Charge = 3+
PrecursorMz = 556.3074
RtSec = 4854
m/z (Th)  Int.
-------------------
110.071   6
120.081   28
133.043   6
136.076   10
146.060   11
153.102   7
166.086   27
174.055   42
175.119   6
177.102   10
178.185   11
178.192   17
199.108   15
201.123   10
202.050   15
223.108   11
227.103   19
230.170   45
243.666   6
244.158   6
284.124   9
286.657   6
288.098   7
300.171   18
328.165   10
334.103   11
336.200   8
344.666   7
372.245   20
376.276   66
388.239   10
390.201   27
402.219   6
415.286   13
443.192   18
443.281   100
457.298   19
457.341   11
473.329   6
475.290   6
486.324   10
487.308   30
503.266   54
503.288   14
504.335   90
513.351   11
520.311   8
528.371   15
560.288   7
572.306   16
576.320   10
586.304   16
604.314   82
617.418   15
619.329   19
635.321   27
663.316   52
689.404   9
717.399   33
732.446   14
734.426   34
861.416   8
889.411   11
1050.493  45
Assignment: [TMT6plex]-SADTLW[Dioxidation]DIQK[TMT6plex]
Conf.: fairly confident, 90%
Lower-ranked matches: none
Calculated mass: 1665.8979 Da
Precursor error: +1.5 ppm
Protein match: L-lactate dehydrogenase B chain (LDHB, P07195)
Protein's organism: Homo sapiens
Measured neutral mass: 1665.900 Da
Peak labels:
504.335 → y2
604.314 → b4
376.276 → y1
503.266 → b3
1050.493 → b7
230.170 → tag ion
717.399 → b5
487.308 → y2-NH3
586.304 → b4-H2O
617.418 → y3
732.446 → y4
486.324 → y2-H2O
388.239 → b2
576.320 → a4
689.404 → a5
244.158 → y2-NH3++

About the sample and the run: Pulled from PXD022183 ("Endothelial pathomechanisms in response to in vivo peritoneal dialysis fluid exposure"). Organism of origin: Homo sapiens. The proteins underwent trypsin digestion. Instrument: Q Exactive; fragmentation: HCD.